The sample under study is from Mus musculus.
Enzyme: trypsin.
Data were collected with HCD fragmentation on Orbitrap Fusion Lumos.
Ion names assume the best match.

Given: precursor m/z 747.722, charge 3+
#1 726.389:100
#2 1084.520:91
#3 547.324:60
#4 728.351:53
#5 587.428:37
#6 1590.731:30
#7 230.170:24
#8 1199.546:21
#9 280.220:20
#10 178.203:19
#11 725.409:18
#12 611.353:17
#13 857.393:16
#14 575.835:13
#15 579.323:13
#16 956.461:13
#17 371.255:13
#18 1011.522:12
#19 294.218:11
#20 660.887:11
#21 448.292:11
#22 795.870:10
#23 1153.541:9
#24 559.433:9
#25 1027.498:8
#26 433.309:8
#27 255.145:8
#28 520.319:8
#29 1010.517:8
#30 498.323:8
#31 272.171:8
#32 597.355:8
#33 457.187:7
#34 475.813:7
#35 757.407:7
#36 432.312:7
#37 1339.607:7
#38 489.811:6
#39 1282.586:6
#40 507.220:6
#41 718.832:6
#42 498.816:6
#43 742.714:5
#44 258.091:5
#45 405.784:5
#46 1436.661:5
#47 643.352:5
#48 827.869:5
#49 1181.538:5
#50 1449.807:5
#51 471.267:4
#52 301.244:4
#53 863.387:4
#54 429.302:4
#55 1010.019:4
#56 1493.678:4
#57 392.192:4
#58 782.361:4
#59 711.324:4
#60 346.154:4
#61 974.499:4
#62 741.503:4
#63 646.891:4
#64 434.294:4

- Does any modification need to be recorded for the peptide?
  Yes, list a TMT 6/10/11-plex tag on the N-terminus, a TMT 6/10/11-plex tag on K1, oxidation on M6, deamidation on N7 and carbamidomethylation on C13.

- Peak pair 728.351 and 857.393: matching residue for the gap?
  A residue mass of 129.043, that of glutamate (E), matches the observed gap of 129.042.

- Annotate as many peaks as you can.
  726.389 p-64^3, 1084.520 y10, 728.351 y6, 587.428 b1, 1590.731 y16-64, 230.170 cleaved tag, 1199.546 y11, 857.393 y7, 579.323 b7^2, 956.461 y8, 371.255 b3^2, 294.218 b1^2, 448.292 b5^2, 795.870 y16-64^2, 559.433 a1, 1027.498 y9, 255.145 y2-17, 272.171 y2, 457.187 int PC(+57.02)AQ, 757.407 b11^2, 1339.607 y13-64, 1282.586 y12-64, 258.091 int PC(+57.02), 1436.661 y14-64, 643.352 b9^2, 827.869 y16^2, 1181.538 y11-18, 1449.807 b11-64, 471.267 y4, 1493.678 y15-64, 711.324 y6-17, 741.503 b3

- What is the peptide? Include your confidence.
  (+229.16)-K(+229.16)PGPGM(+15.99)N(+0.98)GAVEPC(+57.02)AQPR (0.95)

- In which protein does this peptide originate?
  Na(+)/H(+) exchange regulatory cofactor NHE-RF3 (Pdzk1, Q9JIL4), residues 118 to 134.

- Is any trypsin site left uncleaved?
  None present.

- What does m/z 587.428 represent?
  m/z 587.428 corresponds to b1, i.e. the first residue (K), charge 1+.